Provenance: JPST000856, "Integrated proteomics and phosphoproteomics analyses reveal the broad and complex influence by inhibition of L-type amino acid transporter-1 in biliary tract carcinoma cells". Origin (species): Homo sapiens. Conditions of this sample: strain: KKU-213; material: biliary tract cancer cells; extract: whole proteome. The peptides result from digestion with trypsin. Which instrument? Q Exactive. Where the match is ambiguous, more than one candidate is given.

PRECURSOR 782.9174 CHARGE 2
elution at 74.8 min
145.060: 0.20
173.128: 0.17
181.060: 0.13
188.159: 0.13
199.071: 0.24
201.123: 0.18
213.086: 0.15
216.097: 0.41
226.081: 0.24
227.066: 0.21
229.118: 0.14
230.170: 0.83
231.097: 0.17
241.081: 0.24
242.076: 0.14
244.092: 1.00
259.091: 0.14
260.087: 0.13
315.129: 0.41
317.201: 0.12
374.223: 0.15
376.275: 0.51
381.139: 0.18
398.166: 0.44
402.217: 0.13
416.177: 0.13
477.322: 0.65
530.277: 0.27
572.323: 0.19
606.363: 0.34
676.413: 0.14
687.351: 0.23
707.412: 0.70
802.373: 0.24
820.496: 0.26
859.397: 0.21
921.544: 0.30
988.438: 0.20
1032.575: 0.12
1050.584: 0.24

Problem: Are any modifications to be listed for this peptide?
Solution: Yes, specifically a TMT 6/10/11-plex tag on K12.

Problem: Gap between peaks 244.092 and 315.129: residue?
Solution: For a gap of 71.037, the match is alanine (A), with residue mass 71.037.

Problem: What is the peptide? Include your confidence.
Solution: NEATVETLTETK(+229.16)
Reliability: confident, 99%

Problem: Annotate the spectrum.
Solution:
  173.128 TV-CO internal
  201.123 TV internal
  213.086 ET-H2O internal
  216.097 a_2
  226.081 b_2-H2O
  227.066 b_2-NH3
  229.118 VE internal
  230.170 cleaved tag
  231.097 ET internal
  244.092 b_2
  315.129 b_3
  376.275 y_1
  398.166 b_4-H2O
  416.177 b_4
  477.322 y_2
  606.363 y_3
  707.412 y_4
  820.496 y_5
  921.544 y_6
  1032.575 y_7-H2O
  1050.584 y_7

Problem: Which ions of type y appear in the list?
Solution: y1, y2, y3, y4, y5, y6 and y7.